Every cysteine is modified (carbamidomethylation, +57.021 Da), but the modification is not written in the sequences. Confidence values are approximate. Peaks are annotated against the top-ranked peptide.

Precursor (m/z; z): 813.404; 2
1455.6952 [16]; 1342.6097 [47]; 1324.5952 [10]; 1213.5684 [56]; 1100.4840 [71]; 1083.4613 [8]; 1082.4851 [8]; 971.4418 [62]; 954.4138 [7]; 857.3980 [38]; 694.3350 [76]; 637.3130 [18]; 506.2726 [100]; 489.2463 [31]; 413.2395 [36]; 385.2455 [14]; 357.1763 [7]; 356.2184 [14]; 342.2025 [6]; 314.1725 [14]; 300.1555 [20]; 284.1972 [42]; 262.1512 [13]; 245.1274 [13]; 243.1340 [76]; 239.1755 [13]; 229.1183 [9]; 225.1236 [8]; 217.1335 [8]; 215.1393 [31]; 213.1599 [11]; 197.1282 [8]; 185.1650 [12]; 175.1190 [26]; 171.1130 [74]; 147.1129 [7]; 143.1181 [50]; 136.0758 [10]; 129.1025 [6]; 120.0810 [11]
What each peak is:
F immonium	120.0810
Y immonium	136.0758
a2	143.1181
b2	171.1130
y1	175.1190
int VI-28	185.1650
int VI	213.1599
int IE-28	215.1393
int IE-18	225.1236
int IE	243.1340
y2-17	245.1274
y2	262.1512
b3	284.1972
int VIE	342.2025
int IEL	356.2184
int LEN	357.1763
a4	385.2455
b4	413.2395
y4-17	489.2463
y4	506.2726
y5	637.3130
y6	694.3350
y7	857.3980
y8-17	954.4138
y8	971.4418
y9-17	1083.4613
y9	1100.4840
y10	1213.5684
y11-18	1324.5952
y11	1342.6097
y12	1455.6952
Putative IDs: {"AVIELENYGMPFSR": "confident, 99%"}
Calculated monoisotopic mass: 1624.7919 Da; Explained intensity: 91%; Backbone bonds with an ion: 11 of 13; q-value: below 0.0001; From protein: Succinate dehydrogenase [ubiquinone] flavoprotein subunit, mitochondrial (sdha-1, Q09508); Residues: 130-143; Protein's organism: Caenorhabditis elegans

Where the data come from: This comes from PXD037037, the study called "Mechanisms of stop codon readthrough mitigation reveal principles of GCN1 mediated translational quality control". Species in the dataset: Caenorhabditis elegans and Homo sapiens. The sample was digested using trypsin. Fragment spectra were generated by HCD and measured on Q Exactive HF.